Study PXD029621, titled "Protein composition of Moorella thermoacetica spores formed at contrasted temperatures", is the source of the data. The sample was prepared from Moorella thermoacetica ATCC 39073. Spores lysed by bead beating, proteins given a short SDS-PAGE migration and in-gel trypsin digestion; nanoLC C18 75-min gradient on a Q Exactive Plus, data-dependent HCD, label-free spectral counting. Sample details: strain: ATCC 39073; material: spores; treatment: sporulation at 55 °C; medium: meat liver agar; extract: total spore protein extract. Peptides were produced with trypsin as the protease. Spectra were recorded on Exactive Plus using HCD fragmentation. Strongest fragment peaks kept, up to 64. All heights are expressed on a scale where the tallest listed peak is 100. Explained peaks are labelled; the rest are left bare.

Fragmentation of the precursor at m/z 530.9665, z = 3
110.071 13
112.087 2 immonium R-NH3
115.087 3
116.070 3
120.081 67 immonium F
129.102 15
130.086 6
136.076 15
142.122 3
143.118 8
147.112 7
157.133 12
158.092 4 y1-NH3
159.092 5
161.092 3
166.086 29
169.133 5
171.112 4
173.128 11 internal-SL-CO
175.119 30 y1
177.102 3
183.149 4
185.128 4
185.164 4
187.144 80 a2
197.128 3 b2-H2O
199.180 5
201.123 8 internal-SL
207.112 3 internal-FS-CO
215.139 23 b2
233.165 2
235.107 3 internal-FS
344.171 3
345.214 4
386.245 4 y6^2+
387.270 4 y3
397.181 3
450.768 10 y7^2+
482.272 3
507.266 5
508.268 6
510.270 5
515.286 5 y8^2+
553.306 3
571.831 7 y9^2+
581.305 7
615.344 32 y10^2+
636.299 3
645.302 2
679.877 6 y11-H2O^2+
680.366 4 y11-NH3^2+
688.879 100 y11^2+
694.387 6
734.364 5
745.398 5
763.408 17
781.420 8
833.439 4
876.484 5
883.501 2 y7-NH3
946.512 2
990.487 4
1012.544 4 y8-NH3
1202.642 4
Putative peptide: TLFSLEERVELVR
How sure: confident
Modifications: none
Error: -0.0 ppm
Cleavages seen: 8 of 12
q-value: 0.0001
Source protein: Phosphopantetheine adenylyltransferase (coaD, Q2RHB8)
Residues: 43-55
Measured neutral mass: 1589.878 Da
Stretches of unproven order: T1-L2, R8-E10, L11-V12